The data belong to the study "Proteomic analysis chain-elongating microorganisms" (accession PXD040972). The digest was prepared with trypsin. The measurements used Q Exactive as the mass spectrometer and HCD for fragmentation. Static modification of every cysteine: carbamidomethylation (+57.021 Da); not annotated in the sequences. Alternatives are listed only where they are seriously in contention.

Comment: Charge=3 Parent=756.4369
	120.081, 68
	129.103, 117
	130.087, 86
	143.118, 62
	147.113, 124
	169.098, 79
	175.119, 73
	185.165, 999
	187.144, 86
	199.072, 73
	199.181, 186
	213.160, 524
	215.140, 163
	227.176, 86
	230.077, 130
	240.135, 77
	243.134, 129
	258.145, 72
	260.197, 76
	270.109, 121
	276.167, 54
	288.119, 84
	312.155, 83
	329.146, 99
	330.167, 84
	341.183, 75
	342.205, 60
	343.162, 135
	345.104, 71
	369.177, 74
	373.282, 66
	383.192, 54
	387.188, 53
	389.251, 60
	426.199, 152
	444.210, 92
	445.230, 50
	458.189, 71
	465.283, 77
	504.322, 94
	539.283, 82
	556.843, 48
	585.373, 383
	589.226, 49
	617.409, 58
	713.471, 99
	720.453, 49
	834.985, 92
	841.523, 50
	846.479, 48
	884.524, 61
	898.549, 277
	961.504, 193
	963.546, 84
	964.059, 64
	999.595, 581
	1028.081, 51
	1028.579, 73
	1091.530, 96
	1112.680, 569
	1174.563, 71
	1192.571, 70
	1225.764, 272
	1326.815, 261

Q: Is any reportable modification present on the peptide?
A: No, nothing to report.

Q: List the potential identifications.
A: VLESAVNDLTIITGQKPVLTR [confident]

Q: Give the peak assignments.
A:
y1 175.119
a2 185.165
int(LT-CO) 187.144
int(II-CO) 199.181
b2 213.160
int(LT) 215.140
int(II) 227.176
int(ND) 230.077
int(SAV-H2O) 240.135
int(LE) 243.134
int(SAV) 258.145
int(ESA-H2O) 270.109
y2 276.167
int(ESA) 288.119
int(LES-H2O) 312.155
int(VND) 329.146
int(LES) 330.167
b3 342.205
int(NDL) 343.162
int(ESAV) 387.188
y3 389.251
int(NDLT) 444.210
y10++ 556.843
y5 585.373
y6 713.471
y13++ 720.453
y15++ 834.985
y7 841.523
y16++ 884.524
y8 898.549
y9 999.595
y19++ 1028.081
y19++ isotope 1028.579
y10 1112.680
y11 1225.764
y12 1326.815

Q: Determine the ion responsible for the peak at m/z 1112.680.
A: For m/z 1112.680, the assignment is y10: the last 10 residues (ITGQKPVLTR), charge 1+.

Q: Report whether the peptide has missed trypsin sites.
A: Count: 0.

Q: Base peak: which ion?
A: m/z 185.165 represents a2, namely the first 2 residues (VL), charge 1+, minus CO.

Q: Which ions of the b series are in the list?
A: b2 and b3.